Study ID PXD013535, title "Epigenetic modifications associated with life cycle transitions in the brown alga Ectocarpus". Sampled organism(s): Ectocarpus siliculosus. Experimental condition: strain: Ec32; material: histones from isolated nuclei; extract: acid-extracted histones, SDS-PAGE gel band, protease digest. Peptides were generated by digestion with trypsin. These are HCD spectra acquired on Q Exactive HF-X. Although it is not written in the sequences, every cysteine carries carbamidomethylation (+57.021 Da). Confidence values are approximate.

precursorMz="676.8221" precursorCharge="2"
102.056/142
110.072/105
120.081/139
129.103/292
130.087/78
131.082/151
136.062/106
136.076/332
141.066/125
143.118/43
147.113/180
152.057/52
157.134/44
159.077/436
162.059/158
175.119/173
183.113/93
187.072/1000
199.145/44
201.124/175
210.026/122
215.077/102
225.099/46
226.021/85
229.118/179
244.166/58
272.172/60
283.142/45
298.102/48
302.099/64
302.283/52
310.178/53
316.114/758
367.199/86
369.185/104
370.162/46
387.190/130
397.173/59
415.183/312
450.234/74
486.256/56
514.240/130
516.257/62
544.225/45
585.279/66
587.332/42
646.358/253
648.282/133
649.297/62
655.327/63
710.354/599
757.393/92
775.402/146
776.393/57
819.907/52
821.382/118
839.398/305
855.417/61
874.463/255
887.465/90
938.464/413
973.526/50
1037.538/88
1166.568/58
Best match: GEEVVEPVM[Oxidation]GYK (0.99)
Modifications: oxidation on M9; Molecular formula: C59H93N13O21S; Precursor mass error: -2.5 ppm; Matched intensity: 70%; Bond coverage: 9 of 11; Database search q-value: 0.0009; Source protein: thioredoxin-dependent peroxiredoxin (PRX2, D7G6K3); Species: Ectocarpus siliculosus
Fragment ions: 102.056 Imm-E | 129.103 y1-H2O | 130.087 y1-NH3 | 136.076 Imm-Y | 147.113 y1 | 159.077 a2 | 187.072 b2 | 199.145 internal VV | 201.124 internal EV-CO | 229.118 internal EV | 298.102 b3-H2O | 310.178 y2 | 316.114 b3 | 367.199 y3 | 387.190 a4 | 397.173 b4-H2O | 415.183 b4 | 450.234 y4-CH4SO | 514.240 y4 | 646.358 y6-CH4SO | 710.354 y6 | 775.402 y7-CH4SO | 821.382 y7-H2O | 839.398 y7 | 874.463 y8-CH4SO | 938.464 y8 | 1037.538 y9 | 1166.568 y10